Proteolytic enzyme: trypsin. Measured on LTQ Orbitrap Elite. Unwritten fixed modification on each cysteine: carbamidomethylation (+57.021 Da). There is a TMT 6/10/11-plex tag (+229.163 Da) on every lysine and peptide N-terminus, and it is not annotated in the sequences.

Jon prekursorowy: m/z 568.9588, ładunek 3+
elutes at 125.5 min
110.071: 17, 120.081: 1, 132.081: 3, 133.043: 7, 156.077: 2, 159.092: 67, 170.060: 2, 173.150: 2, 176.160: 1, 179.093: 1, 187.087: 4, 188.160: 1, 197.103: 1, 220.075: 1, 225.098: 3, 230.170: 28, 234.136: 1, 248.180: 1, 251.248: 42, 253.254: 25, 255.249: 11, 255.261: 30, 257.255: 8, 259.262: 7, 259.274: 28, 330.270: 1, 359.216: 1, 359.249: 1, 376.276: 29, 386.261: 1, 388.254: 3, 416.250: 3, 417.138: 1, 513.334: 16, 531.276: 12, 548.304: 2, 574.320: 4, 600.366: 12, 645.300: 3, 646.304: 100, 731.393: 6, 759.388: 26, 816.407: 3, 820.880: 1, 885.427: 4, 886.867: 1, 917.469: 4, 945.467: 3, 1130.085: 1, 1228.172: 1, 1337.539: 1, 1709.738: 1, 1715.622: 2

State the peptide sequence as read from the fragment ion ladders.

The precursor at m/z 568.9588 with charge 3+ has a neutral mass of 1703.855 Da.

y series, C-terminal end first, starting from the mass of water plus a proton (19.018):
y1 376.276: +357.258 = K(+229.16)
y2 513.334: +137.058 = H
y3 600.366: +87.032 = S
Mass difference, last y ion to MH+: 1104.50 = unidentified residues

b series read N-terminus first; origin at a proton (1.007):
b1 416.250: +415.243 = W with the terminal +229.16
b2 531.276: +115.026 = tentatively D
b3 646.304: +115.028 = D
b4 759.388: +113.084 = L/I
b5 945.467: +186.079 = W

The complement of y 600.366 lies 160.04 from b 945.467: C(+57.02)

Partial sequence: W[gap 115.026]DLWCSHK. L = Leu or Ile.

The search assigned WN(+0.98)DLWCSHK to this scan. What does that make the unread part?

The gap of 115.026 is N(+0.98), calculated 115.027.
Whole peptide: calculated 1703.850 Da, measured 1703.855.

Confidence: 99%
Marked peaks: imm(H) 110.071, imm(C(cam)) 133.043, imm(W) 159.092, internal SH-CO 197.103, internal SH 225.098, intact tag 230.170, y1-NH3 359.249, y1 376.276, a1 388.254, b1 416.250, y2 513.334, b2 531.276, y3 600.366, b3 646.304, a4 731.393, b4 759.388, a5 917.469, b5 945.467